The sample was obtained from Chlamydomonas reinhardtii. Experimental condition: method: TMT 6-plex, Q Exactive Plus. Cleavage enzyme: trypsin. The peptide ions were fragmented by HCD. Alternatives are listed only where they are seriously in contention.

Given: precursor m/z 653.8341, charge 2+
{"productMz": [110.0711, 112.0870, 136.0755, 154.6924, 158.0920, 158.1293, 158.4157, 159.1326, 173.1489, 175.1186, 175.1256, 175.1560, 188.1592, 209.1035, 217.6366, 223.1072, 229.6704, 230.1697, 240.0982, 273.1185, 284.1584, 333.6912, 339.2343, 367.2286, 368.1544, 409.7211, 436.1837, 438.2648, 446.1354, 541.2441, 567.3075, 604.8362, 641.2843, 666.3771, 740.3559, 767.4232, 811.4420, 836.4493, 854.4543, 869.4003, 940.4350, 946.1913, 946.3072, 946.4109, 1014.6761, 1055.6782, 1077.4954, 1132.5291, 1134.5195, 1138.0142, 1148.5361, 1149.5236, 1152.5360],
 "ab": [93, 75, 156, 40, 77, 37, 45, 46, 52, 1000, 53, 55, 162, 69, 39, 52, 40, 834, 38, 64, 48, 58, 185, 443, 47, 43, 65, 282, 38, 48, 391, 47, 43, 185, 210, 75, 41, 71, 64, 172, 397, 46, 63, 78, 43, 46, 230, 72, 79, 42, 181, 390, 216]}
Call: (+229.16)-HAEVTSYDR [confident]
Mods: a TMT 6/10/11-plex tag on the N-terminus
Cleavages seen: 7 of 8
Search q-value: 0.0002
Protein match: Uncharacterized protein (CHLRE_03g201200v5, A0A2K3DZF1)
Position in protein: 512-520
Organism: Chlamydomonas reinhardtii
Measured neutral mass: 1305.654 Da
Residues whose order the peaks leave open: Y7-D8
Annotated peaks: 110.07 is H immonium, 112.09 is R-NH3 immonium, 136.08 is Y immonium, 158.09 is y1-NH3, 175.12 is y1, 230.17 is whole tag, 273.12 is y2-NH3, 333.69 is b4(2+), 339.23 is a1, 367.23 is b1, 436.18 is y3-NH3, 438.26 is b2, 567.31 is b3, 641.28 is y5, 666.38 is b4, 740.36 is y6, 767.42 is b5, 836.45 is b6-H2O, 854.45 is b6, 869.40 is y7, 940.44 is y8